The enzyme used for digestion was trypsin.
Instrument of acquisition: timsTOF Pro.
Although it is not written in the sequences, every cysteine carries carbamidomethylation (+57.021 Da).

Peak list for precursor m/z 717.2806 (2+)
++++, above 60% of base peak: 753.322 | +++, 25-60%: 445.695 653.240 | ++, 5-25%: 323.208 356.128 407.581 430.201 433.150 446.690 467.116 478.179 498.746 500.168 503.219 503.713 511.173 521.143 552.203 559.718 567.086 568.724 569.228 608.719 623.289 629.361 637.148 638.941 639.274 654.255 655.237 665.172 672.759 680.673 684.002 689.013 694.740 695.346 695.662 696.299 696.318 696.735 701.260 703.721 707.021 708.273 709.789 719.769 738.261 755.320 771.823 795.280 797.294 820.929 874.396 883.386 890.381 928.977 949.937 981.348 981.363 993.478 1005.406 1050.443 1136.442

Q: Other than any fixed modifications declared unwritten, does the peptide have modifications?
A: Yes, record cyclisation to pyroglutamate on the N-terminus.

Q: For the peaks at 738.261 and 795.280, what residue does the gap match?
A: Measured gap 57.019 versus residue mass 57.021: a match to glycine (G).

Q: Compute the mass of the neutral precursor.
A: Neutral mass = 2 × (m/z − 1.00728) = 1432.547 Da.

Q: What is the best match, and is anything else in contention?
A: (-17.03)-QWMDHGGWYDR
P(correct): 99%
Also possible: nothing close

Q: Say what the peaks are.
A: int WMD 433.150, y7 2+ 445.695, y9-H2O 2+ 559.718, y9 2+ 568.724, y4 639.274, y10-NH3 2+ 653.240, y5 696.318, precursor-H2O 2+ 708.273, b6 738.261, y6 753.322, b7 795.280, y7 890.381, b8 981.363, y8 1005.406, y9 1136.442